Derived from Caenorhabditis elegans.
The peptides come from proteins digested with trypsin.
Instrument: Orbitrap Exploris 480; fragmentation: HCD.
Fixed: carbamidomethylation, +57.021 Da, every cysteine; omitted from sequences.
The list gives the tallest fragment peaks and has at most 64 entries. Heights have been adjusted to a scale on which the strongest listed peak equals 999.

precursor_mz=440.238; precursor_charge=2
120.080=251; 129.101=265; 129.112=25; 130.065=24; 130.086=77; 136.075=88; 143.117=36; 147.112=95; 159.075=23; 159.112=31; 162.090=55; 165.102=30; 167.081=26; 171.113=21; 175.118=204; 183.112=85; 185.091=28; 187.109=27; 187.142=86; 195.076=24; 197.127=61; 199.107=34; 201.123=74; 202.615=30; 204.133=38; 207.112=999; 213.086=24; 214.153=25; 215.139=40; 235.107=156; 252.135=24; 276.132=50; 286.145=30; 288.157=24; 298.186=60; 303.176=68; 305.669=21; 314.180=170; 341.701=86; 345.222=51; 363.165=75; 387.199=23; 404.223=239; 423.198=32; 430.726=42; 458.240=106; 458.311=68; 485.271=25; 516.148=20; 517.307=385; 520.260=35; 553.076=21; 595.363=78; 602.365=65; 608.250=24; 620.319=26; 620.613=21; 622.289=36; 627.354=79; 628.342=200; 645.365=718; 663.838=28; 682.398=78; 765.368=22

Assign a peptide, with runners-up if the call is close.
SFQLTQR
Estimated confidence: 98%
Could also be: nothing close

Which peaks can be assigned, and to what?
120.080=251 [F immonium]; 129.101=265 [n/a]; 129.112=25 [R immonium]; 130.065=24 [n/a]; 130.086=77 [n/a]; 136.075=88 [n/a]; 143.117=36 [n/a]; 147.112=95 [n/a]; 159.075=23 [n/a]; 159.112=31 [n/a]; 162.090=55 [n/a]; 165.102=30 [n/a]; 167.081=26 [n/a]; 171.113=21 [n/a]; 175.118=204 [y(1)]; 183.112=85 [n/a]; 185.091=28 [n/a]; 187.109=27 [n/a]; 187.142=86 [int(LT-CO)]; 195.076=24 [n/a]; 197.127=61 [int(LT-H2O)]; 199.107=34 [n/a]; 201.123=74 [n/a]; 202.615=30 [n/a]; 204.133=38 [n/a]; 207.112=999 [a(2)]; 213.086=24 [n/a]; 214.153=25 [n/a]; 215.139=40 [int(LT)]; 235.107=156 [b(2)]; 252.135=24 [n/a]; 276.132=50 [int(FQ)]; 286.145=30 [n/a]; 288.157=24 [n/a]; 298.186=60 [n/a]; 303.176=68 [y(2)]; 305.669=21 [n/a]; 314.180=170 [y(5)-H2O++]; 341.701=86 [n/a]; 345.222=51 [n/a]; 363.165=75 [b(3)]; 387.199=23 [y(3)-NH3]; 404.223=239 [y(3)]; 423.198=32 [n/a]; 430.726=42 [n/a]; 458.240=106 [b(4)-H2O]; 458.311=68 [n/a]; 485.271=25 [n/a]; 516.148=20 [n/a]; 517.307=385 [y(4)]; 520.260=35 [n/a]; 553.076=21 [n/a]; 595.363=78 [n/a]; 602.365=65 [n/a]; 608.250=24 [n/a]; 620.319=26 [n/a]; 620.613=21 [n/a]; 622.289=36 [n/a]; 627.354=79 [y(5)-H2O]; 628.342=200 [y(5)-NH3]; 645.365=718 [y(5)]; 663.838=28 [n/a]; 682.398=78 [n/a]; 765.368=22 [n/a]